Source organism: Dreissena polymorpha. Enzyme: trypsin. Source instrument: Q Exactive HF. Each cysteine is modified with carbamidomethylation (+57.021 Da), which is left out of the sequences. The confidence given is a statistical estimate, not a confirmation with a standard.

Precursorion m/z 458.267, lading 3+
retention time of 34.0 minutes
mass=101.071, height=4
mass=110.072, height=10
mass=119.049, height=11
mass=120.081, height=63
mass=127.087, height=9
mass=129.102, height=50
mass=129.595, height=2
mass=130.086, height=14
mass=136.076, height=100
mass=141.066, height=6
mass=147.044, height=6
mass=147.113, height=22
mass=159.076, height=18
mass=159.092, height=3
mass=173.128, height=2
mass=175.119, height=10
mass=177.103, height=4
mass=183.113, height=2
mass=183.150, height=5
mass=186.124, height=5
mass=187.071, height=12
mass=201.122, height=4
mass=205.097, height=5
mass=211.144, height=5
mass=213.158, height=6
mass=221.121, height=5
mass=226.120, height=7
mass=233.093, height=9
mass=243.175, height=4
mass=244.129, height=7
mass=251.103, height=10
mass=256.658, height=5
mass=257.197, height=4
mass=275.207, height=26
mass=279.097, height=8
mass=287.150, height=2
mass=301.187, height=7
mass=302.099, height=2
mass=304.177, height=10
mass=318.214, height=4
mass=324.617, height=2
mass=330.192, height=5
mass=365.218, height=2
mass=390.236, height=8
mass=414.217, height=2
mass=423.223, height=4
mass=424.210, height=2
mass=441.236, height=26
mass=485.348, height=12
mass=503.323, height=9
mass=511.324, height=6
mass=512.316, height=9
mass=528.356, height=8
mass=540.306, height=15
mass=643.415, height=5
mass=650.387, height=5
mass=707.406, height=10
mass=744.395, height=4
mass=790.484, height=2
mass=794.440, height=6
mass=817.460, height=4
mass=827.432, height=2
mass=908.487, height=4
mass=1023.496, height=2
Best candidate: FRHVFGTPLK(carb)K (high, 85%)
Elemental formula: C65H101N19O14 | Matched intensity: 40% | Bonds covered: 7 of 10 | Taxon: Dreissena polymorpha | Neutral mass: 1371.779 Da
Annotation: 110.072 immonium H; 120.081 immonium F; 129.102 y1-H2O; 130.086 y1-NH3; 147.113 y1; 221.121 b3++; 287.150 b2-NH3; 301.187 y2-NH3; 304.177 b2; 318.214 y2; 414.217 b7-H2O++; 423.223 b7++; 424.210 b3-NH3; 441.236 b3; 511.324 y4-NH3; 528.356 y4; 540.306 b4; 744.395 b6; 827.432 b7-H2O